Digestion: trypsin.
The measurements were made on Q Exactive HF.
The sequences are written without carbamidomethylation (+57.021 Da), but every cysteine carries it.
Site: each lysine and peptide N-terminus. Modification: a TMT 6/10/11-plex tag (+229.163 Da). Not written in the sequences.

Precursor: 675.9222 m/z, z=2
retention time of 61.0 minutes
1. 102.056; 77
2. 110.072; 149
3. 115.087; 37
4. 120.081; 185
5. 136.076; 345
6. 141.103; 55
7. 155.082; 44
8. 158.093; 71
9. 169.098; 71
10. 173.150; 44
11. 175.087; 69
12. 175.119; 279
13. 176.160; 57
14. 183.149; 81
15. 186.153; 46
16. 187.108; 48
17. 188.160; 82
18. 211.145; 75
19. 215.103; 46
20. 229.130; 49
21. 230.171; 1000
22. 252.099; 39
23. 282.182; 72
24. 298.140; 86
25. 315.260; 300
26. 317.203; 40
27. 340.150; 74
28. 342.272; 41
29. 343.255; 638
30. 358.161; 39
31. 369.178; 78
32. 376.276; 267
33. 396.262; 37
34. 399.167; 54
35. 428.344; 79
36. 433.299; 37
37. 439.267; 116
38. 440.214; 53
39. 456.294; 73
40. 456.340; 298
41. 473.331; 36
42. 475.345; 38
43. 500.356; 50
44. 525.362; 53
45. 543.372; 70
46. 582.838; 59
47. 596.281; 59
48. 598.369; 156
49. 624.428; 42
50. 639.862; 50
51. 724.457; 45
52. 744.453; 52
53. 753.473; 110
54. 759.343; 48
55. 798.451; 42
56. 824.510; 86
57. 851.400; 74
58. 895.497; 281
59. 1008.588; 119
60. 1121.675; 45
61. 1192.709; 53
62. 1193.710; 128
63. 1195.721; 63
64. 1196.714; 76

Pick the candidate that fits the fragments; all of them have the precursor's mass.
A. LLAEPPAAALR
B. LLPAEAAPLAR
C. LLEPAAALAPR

B, sequence LLPAEAAPLAR.

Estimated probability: 99%
Annotation:
imm(E)	102.056
y(1)-NH3	158.093
y(1)	175.119
y(2)-NH3	229.130
intact tag	230.171
internal-LPA	282.182
internal-PAE	298.140
a(1)	315.260
b(1)	343.255
internal-PAEA	369.178
a(2)	428.344
y(4)-NH3	439.267
internal-PAEAA	440.214
y(4)	456.294
b(2)	456.340
y(6)	598.369
b(4)	624.428
b(5)	753.473
y(8)	798.451
b(6)	824.510
y(9)	895.497
y(10)	1008.588